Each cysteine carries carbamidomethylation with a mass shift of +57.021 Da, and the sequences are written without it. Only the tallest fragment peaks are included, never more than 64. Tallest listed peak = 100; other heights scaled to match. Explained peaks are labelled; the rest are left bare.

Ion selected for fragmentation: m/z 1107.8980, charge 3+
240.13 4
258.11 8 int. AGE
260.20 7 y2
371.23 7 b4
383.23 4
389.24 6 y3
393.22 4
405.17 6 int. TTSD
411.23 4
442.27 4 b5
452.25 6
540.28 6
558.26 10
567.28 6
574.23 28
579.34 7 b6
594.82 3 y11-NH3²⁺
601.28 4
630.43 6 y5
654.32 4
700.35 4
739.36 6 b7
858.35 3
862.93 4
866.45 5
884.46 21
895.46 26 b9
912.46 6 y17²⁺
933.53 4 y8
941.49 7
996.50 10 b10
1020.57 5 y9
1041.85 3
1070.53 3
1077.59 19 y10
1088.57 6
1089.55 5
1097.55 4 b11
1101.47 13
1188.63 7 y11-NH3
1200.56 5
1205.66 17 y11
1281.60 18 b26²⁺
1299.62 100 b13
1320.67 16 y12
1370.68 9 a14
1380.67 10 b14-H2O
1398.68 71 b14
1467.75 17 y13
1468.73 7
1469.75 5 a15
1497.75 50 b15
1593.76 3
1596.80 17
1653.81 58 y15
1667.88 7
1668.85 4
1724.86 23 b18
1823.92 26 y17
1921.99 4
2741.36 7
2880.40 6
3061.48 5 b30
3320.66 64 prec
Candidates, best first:
1. VVTAAHCGVTTSDVVVAGEFDQGSSSEKIQ(+0.98)KL with an M+1 precursor	very likely
PTMs: deamidation on Q30
Molecular formula: C141H230N38O52S
Theoretical neutral mass: 3319.6242 Da
Bonds covered: 22 of 31
Protein: Chymotrypsinogen A (P00766)
Protein positions: 52-83
Organism: Bos taurus
Neutral mass: 3320.672 Da (M+1 peak)
Residues whose order the peaks leave open: V1-A4, G8-V9, S12-D13, V16-A17, K28-I29, K31-L32

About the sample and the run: Species of origin: Malus domestica. Recorded for this sample: extract: in-gel chymotrypsin digest. Peptides were produced with chymotrypsin as the protease. Analysis was carried out on Q Exactive.